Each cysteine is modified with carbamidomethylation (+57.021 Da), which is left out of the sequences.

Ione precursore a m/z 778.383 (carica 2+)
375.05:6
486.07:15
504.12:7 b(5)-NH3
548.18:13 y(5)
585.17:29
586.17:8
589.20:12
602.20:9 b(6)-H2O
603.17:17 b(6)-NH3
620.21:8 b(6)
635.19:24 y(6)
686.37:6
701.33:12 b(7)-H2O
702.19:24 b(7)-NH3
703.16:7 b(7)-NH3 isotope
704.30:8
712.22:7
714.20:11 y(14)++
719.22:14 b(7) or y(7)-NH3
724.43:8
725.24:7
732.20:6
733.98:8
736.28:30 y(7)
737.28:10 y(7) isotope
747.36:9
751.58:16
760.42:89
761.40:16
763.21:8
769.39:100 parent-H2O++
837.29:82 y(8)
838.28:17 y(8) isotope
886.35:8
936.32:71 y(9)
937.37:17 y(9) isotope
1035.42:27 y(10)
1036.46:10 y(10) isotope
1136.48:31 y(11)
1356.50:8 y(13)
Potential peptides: {"QAGYTVVTTSSEQGK": "99%"}
Formula: C65H106N18O26; Calculated mass: 1554.7526 Da; Intensity explained: 67%; Bonds covered: 9 of 14; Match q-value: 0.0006; Order taken from the database: G3-Y4, S11-K15

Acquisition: Taxon: Escherichia coli. The study asks how formylation or acetylation of initiator methionines affects their oxidation and their enzymatic reduction by methionine sulfoxide reductases. These two runs appear to be in vitro assays of a formylated MobB N-terminal substrate reduced by MsrA or by MsrB. Conditions of this sample: method: C18 nanoLC, Orbitrap Fusion Lumos, positive mode, DDA CID. Digested with trypsin. Fragmentation was done with CID. Fragment m/z values are accurate only to about 0.5.